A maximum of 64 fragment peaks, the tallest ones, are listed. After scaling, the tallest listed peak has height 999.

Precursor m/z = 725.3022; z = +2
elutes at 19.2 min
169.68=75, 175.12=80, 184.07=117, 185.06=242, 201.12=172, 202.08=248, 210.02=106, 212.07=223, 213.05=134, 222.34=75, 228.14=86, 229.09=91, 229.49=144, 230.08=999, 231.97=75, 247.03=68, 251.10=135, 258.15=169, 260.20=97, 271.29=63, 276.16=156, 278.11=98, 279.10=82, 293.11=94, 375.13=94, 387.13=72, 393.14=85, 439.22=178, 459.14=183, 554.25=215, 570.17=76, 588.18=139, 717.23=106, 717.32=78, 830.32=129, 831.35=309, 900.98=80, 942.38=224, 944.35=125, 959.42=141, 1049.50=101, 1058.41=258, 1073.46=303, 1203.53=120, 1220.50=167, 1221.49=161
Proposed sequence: DNFNQNYDYEK
Certainty: near certain
Theoretical neutral mass: 1448.5844 Da
Precursor error: +3.7 ppm
Share of listed intensity explained: 55%
Fragment matches: [(202.08, "a2"), (212.07, "b2-H2O"), (213.05, "b2-NH3"), (230.08, "b2"), (251.10, "internal YD-CO"), (258.15, "y2-H2O"), (276.16, "y2"), (278.11, "internal NY"), (279.10, "internal YD"), (393.14, "internal NYD"), (439.22, "y3"), (554.25, "y4"), (717.32, "y5"), (831.35, "y6"), (942.38, "y7-NH3"), (959.42, "y7"), (1073.46, "y8"), (1220.50, "y9")]

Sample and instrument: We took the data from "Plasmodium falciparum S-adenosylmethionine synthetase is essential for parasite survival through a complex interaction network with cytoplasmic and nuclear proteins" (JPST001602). Experimental condition: organism: Plasmodium falciparum; strain: NF54; extract: streptavidin pull-down of biotinylated proteins; method: nanoLC-MS/MS Orbitrap Exploris 480 DDA positive mode. The proteins had been digested by trypsin. Ion dissociation was performed by HCD.